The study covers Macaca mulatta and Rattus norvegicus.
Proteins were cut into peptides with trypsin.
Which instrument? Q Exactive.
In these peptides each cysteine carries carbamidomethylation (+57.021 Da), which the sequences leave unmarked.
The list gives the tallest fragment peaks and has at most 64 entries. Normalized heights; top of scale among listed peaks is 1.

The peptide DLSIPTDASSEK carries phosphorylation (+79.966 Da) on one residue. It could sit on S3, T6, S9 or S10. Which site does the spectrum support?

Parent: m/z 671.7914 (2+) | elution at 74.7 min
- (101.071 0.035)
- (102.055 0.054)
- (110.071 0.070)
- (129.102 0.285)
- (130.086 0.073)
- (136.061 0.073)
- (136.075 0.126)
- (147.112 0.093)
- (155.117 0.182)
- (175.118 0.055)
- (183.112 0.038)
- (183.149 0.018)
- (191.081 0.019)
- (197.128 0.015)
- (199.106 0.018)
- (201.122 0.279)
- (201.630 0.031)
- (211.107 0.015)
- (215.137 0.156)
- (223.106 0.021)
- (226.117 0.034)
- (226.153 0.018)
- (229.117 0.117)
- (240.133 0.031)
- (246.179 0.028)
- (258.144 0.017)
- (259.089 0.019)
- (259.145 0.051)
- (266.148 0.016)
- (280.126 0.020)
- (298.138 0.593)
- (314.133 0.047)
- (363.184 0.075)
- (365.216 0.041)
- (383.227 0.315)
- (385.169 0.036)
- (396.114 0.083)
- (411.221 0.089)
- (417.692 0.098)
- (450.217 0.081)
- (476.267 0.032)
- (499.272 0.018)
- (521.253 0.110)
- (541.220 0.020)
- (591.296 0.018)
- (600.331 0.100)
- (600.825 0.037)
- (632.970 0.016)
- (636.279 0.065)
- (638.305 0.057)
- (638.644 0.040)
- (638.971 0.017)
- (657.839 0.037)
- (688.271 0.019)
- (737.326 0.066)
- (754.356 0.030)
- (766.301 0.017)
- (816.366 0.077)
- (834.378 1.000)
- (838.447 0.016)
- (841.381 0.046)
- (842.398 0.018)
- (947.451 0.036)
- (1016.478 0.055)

Localization to S3 is in line with b3 at 396.114, y8(2+) at 417.692 and y8 at 834.378; localization to T6 is not. Fits S3, not S9: y8(2+) at 417.692, y5 at 521.253 and y8 at 834.378. With the modification on S3 there is a fit to y8(2+) at 417.692, y5 at 521.253 and y8 at 834.378; with it on S10 there is not. Modified at S3: DLS(+79.97)IPTDASSEK.

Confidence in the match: 0.99
Interpreted peaks: 102.055 E immonium | 129.102 y1-H2O | 130.086 y1-NH3 | 147.112 y1 | 199.106 int PT | 201.122 a2 | 211.107 b2-H2O | 229.117 b2 | 258.144 y2-H2O | 298.138 b3-H3PO4 | 314.133 int PTD | 363.184 y3 | 385.169 int PTDA | 396.114 b3 | 411.221 b4-H3PO4 | 417.692 y8(2+) | 450.217 y4 | 521.253 y5 | 636.279 y6 | 737.326 y7 | 816.366 y8-H2O | 834.378 y8 | 1016.478 y10-H3PO4